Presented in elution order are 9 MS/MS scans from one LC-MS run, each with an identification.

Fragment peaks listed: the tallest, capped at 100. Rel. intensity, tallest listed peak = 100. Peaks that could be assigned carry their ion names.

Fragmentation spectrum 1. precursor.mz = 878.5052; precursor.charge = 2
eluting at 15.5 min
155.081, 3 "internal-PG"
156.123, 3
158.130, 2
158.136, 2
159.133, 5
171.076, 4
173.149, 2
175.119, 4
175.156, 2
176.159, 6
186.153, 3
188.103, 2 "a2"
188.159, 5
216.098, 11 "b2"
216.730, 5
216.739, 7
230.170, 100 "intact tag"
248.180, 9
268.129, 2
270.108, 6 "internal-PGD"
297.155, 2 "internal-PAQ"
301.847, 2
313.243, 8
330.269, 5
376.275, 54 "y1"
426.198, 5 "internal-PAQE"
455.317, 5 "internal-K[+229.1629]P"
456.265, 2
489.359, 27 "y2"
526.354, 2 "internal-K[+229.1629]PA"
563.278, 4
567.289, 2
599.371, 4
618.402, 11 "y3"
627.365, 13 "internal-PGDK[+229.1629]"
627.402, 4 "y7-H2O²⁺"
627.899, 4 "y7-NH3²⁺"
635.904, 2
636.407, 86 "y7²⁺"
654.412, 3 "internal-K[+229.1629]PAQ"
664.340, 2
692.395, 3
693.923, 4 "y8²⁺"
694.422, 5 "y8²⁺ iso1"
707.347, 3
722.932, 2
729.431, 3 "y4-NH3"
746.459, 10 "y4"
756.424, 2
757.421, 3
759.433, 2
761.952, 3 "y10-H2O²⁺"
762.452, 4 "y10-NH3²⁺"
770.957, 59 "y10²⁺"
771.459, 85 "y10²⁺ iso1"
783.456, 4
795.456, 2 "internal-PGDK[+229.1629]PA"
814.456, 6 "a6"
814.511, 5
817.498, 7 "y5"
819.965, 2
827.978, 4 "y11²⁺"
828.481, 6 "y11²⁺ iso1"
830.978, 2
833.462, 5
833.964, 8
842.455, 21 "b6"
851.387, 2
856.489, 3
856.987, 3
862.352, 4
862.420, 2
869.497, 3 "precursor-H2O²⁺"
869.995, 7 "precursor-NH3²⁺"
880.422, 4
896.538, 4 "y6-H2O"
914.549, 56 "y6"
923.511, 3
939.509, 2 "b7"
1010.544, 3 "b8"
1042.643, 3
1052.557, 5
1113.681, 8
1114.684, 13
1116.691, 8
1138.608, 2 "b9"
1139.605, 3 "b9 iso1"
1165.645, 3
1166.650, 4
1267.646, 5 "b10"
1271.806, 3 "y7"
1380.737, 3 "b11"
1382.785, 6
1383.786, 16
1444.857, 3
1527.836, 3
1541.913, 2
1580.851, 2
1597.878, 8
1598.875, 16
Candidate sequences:
* TNPGDK[+229.1629]PAQEIK[+229.1629]: secure, 99%
Chemical formula: C71[13C]8H132N18[15N]2O24
Bonds covered: 10 of 11
Protein: Peptidyl-prolyl cis-trans isomerase (PPIB, A0A0H4Q136)
Position in protein: 176-187
Neutral mass: 1754.996 Da
Order taken from the database: P3-G4

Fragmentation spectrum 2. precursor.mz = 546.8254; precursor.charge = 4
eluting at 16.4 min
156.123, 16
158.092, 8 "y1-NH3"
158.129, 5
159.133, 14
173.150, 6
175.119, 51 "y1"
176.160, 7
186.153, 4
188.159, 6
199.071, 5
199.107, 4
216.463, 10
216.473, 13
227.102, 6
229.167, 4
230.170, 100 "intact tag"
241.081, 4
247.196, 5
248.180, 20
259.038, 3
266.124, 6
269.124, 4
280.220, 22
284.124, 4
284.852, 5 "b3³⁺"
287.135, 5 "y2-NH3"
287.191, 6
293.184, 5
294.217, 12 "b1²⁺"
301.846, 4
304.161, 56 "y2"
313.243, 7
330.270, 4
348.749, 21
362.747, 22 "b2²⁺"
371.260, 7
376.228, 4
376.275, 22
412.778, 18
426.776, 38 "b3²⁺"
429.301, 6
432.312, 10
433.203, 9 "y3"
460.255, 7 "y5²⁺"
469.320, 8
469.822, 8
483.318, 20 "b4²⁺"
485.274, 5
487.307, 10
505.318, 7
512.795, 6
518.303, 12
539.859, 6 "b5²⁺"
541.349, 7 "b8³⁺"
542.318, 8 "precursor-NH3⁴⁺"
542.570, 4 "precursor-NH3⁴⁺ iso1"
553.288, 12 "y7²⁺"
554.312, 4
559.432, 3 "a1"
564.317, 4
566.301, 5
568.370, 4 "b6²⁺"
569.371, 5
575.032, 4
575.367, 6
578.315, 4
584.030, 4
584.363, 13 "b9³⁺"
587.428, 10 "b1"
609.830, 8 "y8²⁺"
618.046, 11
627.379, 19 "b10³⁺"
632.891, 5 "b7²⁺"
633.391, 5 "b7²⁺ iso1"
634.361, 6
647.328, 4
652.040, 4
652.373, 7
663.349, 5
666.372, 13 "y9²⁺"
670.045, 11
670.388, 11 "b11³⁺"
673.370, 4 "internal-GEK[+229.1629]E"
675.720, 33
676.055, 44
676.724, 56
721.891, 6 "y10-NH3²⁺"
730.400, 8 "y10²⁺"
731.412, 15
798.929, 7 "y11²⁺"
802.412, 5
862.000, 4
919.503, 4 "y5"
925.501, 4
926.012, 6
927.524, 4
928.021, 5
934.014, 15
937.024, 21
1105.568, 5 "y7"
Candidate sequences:
* [+229.1629]-K[+229.1629]HQLLGEK[+229.1629]EEER picked at isotope +1: secure, 99%
Chemical formula: C87[13C]12H166N23[15N]3O28
Bonds covered: 11 of 11
Protein: glutathione transferase (B3VDE4)
Position in protein: 82-93
Neutral mass: 2183.272 Da (M+1 peak)
Order taken from the database: none

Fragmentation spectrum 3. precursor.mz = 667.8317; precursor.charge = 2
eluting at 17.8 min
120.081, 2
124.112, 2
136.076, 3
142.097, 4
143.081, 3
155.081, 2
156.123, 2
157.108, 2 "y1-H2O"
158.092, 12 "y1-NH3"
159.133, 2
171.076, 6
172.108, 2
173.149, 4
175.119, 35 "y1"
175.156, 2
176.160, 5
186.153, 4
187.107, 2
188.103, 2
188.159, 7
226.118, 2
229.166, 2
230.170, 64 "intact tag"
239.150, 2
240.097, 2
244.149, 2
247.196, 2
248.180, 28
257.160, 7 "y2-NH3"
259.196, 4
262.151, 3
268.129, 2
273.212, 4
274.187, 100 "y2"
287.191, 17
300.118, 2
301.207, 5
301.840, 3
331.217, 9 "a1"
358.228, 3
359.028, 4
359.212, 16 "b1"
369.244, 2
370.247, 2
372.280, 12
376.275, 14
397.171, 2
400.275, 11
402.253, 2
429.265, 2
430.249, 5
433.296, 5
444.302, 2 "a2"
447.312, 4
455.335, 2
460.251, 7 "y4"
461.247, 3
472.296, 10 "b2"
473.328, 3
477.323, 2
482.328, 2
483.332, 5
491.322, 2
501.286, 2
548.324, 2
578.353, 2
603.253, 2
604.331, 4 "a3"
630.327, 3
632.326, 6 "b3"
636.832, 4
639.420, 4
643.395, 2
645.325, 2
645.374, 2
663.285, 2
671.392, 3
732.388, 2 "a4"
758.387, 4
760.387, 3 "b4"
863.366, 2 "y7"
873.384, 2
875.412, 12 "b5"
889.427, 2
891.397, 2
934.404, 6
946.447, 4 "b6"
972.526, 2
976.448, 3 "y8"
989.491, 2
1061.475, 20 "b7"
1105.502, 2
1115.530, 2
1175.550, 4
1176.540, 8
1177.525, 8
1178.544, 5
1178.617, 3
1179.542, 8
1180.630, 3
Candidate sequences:
* [+229.1629]-ELC[+57.0215]QN[+0.9840]ADVR: secure, 98%
Chemical formula: C51[13C]4H92N15[15N]O20S
Bonds covered: 8 of 8
Protein: Hemocyanin type 2 (A0A7R6MNQ8)
Position in protein: 3365-3373
Neutral mass: 1333.649 Da
Order taken from the database: none

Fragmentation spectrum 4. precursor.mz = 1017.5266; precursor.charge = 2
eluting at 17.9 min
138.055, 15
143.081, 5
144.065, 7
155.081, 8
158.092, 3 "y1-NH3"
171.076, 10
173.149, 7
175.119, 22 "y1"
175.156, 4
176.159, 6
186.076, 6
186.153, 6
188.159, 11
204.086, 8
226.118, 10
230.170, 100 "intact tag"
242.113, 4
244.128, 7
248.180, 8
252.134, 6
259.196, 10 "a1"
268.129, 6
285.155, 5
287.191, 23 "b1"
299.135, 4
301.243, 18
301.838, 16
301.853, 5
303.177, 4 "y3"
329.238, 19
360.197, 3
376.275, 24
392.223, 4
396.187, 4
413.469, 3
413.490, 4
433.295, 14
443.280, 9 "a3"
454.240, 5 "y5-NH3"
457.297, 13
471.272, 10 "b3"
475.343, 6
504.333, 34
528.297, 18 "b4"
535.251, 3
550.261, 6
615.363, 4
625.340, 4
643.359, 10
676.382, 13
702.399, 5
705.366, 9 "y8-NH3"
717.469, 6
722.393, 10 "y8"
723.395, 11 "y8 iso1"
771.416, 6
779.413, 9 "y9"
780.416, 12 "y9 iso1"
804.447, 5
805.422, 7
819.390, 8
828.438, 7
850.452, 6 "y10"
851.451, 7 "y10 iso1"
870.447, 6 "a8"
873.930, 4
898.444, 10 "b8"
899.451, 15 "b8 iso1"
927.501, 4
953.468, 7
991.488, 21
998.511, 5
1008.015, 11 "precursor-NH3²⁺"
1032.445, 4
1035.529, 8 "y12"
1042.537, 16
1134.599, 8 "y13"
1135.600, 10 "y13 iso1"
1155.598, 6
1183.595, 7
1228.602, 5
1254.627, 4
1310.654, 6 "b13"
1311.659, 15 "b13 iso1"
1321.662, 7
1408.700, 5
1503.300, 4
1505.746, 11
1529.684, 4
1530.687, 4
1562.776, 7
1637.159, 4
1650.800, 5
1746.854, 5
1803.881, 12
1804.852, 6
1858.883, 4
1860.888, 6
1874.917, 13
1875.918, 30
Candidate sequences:
* [+229.1629]-GPSGPSGEVGQAGPPGPAGAR picked at isotope +2: secure, 98%
Chemical formula: C83[13C]4H139N26[15N]O29
Bonds covered: 10 of 20
Protein: Type I collagen (A0A3G1ZIU1)
Position in protein: 634-654
Neutral mass: 2033.039 Da (M+2 peak)
Order taken from the database: P2-S3, P5-E8, G10-Q11, P14-A18, G19-A20

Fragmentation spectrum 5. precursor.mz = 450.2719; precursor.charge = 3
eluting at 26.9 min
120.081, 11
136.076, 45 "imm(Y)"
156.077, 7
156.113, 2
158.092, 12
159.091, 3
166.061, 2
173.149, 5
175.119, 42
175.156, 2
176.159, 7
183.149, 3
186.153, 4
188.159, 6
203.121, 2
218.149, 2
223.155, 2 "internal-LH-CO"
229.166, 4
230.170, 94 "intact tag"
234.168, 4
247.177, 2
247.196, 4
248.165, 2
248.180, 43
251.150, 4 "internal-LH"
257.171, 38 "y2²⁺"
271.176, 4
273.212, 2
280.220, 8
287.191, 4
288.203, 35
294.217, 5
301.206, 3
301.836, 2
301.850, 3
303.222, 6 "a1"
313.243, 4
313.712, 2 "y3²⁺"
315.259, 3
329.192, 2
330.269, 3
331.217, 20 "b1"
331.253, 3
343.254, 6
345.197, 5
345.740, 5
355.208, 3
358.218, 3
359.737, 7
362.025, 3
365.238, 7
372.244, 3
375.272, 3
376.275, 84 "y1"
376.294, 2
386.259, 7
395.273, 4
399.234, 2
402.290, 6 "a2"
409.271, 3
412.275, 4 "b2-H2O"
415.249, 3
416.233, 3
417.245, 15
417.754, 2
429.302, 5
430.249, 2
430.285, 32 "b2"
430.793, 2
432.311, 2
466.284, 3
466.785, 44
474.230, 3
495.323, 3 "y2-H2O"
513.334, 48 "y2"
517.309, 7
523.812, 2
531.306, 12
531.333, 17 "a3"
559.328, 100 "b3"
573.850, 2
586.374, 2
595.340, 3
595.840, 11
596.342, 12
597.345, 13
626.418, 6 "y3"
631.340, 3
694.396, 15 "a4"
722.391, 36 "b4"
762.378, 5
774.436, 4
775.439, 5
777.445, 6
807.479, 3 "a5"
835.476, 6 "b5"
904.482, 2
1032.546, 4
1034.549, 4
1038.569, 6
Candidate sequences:
* [+229.1629]-TVEYLHK[+229.1629] picked at isotope +1: secure, 98%
Chemical formula: C57[13C]8H104N12[15N]2O16
Bonds covered: 6 of 6
Protein: non-specific serine/threonine protein kinase (S6K, A0A8F5XZH4)
Position in protein: 472-478
Neutral mass: 1347.794 Da (M+1 peak)
Order taken from the database: none

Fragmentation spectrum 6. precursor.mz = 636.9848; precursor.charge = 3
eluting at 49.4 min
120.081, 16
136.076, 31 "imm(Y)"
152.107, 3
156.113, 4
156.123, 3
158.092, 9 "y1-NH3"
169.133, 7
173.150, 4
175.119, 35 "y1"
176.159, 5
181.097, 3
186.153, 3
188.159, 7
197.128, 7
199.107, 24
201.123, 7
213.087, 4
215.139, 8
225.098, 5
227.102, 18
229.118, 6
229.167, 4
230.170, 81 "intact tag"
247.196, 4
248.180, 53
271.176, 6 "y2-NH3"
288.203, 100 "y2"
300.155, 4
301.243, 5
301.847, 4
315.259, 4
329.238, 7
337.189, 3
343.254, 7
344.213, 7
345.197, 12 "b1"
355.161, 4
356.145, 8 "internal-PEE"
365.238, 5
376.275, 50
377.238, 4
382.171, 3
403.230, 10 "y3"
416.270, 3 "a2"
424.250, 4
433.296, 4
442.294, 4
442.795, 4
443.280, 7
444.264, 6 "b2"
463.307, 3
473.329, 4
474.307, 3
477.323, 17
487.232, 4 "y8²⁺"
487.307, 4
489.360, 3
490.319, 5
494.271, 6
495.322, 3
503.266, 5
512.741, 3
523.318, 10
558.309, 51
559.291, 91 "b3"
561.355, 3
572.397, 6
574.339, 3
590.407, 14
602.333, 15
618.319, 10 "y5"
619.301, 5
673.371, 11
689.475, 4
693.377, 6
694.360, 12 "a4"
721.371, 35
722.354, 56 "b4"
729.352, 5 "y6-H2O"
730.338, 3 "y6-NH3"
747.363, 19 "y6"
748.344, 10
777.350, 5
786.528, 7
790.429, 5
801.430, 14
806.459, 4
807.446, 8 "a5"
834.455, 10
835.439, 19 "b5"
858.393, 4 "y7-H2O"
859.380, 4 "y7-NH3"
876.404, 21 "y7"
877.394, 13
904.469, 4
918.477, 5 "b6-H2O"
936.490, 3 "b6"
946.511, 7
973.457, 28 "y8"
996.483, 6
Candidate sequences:
* [+229.1629]-N[+0.9840]VDYLTPEETNDLR: secure, 98%
Chemical formula: C79[13C]4H130N19[15N]O31
Bonds covered: 12 of 13
Protein: Hemocyanin type 1 (A0A7R6RYX0)
Position in protein: 858-871
Neutral mass: 1907.933 Da
Order taken from the database: T10-N11

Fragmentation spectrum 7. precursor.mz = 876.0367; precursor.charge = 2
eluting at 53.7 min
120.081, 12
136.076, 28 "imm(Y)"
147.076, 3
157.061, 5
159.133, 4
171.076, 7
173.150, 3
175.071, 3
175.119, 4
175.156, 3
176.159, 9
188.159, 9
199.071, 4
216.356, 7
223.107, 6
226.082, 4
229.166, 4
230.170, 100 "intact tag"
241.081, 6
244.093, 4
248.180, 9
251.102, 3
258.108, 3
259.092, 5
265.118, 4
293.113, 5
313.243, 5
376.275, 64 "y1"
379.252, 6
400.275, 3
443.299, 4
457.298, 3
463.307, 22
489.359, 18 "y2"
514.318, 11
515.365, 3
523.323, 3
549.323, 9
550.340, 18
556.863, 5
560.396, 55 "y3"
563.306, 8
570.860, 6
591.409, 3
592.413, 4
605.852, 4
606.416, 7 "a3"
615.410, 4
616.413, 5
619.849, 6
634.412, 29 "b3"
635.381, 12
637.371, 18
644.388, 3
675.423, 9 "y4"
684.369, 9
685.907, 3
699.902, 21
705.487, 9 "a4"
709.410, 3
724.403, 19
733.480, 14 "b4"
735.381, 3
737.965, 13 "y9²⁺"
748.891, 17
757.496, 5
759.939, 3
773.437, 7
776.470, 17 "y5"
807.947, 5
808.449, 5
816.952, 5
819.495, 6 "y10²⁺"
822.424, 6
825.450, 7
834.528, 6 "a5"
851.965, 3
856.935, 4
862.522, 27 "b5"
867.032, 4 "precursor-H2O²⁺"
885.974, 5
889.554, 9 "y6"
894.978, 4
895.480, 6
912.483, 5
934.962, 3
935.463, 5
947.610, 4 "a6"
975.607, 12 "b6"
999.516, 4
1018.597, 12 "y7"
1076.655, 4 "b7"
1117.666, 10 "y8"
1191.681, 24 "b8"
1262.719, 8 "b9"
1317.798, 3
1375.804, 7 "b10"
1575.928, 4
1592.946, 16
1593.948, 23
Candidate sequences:
* LYK[+229.1629]VEITDALK[+229.1629]: secure, 99%
Chemical formula: C76[13C]8H141N15[15N]2O22
Bonds covered: 10 of 10
Protein: Hemocyanin type 1 (A0A7R6RYX0)
Position in protein: 793-803
Neutral mass: 1750.059 Da
Order taken from the database: none

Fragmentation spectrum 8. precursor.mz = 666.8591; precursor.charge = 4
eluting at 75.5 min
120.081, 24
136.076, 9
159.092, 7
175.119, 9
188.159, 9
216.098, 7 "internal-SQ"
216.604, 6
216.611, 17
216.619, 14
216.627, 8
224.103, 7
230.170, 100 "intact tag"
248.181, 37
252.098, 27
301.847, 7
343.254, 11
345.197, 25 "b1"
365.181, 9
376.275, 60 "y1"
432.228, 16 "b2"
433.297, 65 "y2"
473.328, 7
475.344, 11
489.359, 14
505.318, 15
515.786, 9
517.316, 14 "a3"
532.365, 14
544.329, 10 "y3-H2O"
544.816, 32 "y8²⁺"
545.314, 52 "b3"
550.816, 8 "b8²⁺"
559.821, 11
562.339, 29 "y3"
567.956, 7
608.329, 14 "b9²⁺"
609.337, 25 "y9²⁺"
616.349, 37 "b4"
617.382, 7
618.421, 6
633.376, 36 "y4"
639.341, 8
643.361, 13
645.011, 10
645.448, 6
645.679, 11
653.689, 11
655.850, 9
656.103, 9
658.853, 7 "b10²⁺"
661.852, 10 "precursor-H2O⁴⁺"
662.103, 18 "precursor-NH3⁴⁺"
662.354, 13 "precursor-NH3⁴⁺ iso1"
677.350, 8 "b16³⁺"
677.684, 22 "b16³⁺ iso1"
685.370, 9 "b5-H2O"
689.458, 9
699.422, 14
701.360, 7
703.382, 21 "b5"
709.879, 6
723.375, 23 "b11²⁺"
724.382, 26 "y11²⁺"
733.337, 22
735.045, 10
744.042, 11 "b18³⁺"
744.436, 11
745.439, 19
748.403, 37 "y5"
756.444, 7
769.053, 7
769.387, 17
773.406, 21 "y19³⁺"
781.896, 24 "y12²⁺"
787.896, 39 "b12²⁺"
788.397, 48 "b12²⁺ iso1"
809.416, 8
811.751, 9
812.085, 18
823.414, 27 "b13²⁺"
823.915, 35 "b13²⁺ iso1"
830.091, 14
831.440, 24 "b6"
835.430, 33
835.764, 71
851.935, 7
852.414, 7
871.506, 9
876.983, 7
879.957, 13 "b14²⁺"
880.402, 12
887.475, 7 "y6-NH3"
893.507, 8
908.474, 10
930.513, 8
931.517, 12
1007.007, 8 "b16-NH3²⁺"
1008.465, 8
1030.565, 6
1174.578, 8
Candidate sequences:
* [+229.1629]-DSLASQLRDTEEALRDAEGK[+229.1629] picked at isotope +2: secure, 99%
Chemical formula: C105[13C]8H190N30[15N]2O41
Bonds covered: 18 of 19
Protein: Paramyosin (A0A286QYA2)
Position in protein: 460-479
Neutral mass: 2663.407 Da (M+2 peak)
Order taken from the database: L7-R8

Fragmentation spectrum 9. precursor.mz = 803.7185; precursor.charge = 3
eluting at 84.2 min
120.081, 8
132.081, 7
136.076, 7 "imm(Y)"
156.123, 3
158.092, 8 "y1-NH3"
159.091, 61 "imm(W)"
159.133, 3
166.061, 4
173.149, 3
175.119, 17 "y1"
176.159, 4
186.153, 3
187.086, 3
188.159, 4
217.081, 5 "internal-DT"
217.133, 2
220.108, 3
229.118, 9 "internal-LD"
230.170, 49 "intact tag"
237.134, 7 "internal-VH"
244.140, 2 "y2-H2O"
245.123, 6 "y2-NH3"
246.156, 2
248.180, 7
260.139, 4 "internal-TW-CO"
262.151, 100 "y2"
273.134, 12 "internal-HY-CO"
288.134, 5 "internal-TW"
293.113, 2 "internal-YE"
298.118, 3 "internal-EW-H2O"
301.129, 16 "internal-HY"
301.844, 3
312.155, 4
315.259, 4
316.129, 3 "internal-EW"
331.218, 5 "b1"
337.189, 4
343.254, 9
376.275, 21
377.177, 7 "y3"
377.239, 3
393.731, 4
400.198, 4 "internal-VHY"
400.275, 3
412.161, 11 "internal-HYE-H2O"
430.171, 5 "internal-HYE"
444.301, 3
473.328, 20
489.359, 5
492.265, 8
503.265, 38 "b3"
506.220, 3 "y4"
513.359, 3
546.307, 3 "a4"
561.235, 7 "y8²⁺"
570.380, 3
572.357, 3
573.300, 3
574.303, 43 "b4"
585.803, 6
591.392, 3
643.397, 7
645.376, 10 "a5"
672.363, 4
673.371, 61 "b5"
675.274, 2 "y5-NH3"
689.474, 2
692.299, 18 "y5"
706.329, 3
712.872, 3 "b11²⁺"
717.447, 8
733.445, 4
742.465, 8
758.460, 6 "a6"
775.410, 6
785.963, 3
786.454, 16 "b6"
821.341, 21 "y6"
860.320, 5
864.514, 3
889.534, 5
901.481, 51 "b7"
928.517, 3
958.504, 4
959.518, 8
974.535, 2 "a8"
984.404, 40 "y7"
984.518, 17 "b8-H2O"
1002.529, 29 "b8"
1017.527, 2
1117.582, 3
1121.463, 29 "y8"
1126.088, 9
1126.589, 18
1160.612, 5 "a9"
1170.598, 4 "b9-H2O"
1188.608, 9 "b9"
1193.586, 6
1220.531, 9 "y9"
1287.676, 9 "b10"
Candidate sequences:
* [+229.1629]-TGDAVLDTWVHYEWEDSR picked at isotope +1: secure, 99%
Chemical formula: C105[13C]4H155N26[15N]O35
Bonds covered: 16 of 17
Protein: Acetylcholine binding protein 2 (B3SNJ8)
Position in protein: 72-89
Neutral mass: 2408.134 Da (M+1 peak)
Order taken from the database: G2-D3

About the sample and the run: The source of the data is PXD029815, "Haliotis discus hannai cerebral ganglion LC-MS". The sample derives from Haliotis discus hannai. Ganglia lysed in urea/SDS buffer, trypsin digested, desalted, TMT 10-plex labelled, high-pH C18 fractionated into 10 fractions; EASY-nLC 1200 with Q Exactive HF-X, positive DDA, top-40 HCD. Recorded for this sample: run type: fraction series; material: cerebral ganglion; time of day: 00:00 (group D) and 12:00 (group L) mixed in TMT set. Proteolysis was carried out with trypsin. Precursor fragmentation: HCD.